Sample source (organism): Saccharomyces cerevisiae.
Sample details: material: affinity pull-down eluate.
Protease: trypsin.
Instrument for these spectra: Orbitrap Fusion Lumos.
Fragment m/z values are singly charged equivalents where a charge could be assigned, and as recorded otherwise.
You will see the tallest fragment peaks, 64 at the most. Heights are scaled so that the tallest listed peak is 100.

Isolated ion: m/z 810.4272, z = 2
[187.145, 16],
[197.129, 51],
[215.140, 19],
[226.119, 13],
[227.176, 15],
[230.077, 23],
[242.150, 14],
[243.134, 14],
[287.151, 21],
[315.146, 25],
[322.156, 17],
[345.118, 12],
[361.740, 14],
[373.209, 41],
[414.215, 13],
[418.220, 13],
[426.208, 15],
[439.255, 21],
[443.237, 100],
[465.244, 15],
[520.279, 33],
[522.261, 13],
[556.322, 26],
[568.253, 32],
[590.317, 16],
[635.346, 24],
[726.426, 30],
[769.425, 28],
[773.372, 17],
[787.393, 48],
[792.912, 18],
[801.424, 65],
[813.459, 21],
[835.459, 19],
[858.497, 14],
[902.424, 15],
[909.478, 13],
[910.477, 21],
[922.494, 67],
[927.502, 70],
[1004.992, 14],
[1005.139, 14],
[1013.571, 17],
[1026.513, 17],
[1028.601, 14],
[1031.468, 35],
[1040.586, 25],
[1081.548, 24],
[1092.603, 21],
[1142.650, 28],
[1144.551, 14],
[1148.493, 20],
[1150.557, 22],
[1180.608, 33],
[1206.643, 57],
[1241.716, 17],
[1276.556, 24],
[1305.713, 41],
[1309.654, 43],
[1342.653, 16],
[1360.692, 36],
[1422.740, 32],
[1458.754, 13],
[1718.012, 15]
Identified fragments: 522.261 is y4, 635.346 is y5 +I, 835.459 is y7 +SL, 922.494 is y8 +S, 1092.603 is y10 +GL, 1206.643 is y11 +N, 1305.713 is y12 +V, 315.146 is b2 +QW, 414.215 is b3 +V, 858.497 is y8-CH4SO, 1028.601 is y10-CH4SO, 1142.650 is y11-CH4SO, 1241.716 is y12-CH4SO, 568.253 is b5-NH3, 1342.653 is b12-H2O, 287.151 is a2, 801.424 is precursor-H2O(2+)
Peptide candidates: {"QWVNGLSSLIM[Oxidation]DLK": "near certain, 99%"}
Modified residues: oxidation on M11
Chemical formula: C72H118N18O22S
Calculated monoisotopic mass: 1618.8389 Da
Error: +0.6 ppm
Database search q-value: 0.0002
Protein: Clustered mitochondria protein 1 (CLU1, Q03690)
Position in protein: 1194-1207
Neutral mass: 1618.840 Da